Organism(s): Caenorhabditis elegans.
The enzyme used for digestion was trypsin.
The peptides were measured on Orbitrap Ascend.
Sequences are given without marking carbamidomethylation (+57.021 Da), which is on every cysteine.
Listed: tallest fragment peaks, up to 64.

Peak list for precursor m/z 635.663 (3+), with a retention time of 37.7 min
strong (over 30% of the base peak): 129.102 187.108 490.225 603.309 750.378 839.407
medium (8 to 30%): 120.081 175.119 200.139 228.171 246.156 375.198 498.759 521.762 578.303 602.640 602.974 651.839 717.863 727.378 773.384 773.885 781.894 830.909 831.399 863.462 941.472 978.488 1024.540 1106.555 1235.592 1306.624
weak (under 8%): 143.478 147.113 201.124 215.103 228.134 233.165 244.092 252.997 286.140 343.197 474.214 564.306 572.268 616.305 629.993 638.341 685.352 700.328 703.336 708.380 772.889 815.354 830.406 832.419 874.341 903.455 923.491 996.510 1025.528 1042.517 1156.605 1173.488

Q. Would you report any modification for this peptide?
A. Yes, the peptide carries deamidation on N3.

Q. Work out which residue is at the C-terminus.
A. It is arginine (R).

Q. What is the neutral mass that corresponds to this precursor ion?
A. Using (m/z − 1.00728) × 3, the mass is 1903.967 Da.

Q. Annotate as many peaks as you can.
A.
| m/z | ion |
|---|---|
| 120.08 | immonium F |
| 175.12 | y1 |
| 200.14 | int(KA) |
| 228.17 | b2 |
| 244.09 | int(N(deam)Q) |
| 246.16 | y2 |
| 343.20 | b3 |
| 375.20 | y3 |
| 490.23 | y4 |
| 521.76 | b9^2 |
| 578.30 | b10^2 |
| 602.64 | y15^3 |
| 602.97 | y15^3 iso1 |
| 603.31 | y5 |
| 651.84 | b11^2 |
| 708.38 | b12^2 |
| 717.86 | y12^2 |
| 750.38 | y6 |
| 772.89 | y13-H2O^2 |
| 773.38 | y13-NH3^2 |
| 773.89 | y13-NH3^2 iso1 |
| 781.89 | y13^2 |
| 839.41 | y14^2 |
| 863.46 | y7 |
| 903.46 | y15^2 |
| 978.49 | y8 |
| 1042.52 | b9 |
| 1106.56 | y9 |
| 1235.59 | y10 |
| 1306.62 | y11 |

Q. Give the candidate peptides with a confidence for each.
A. VKN(deam)QKAEQDLFIDEAR
Chance of being right: 99%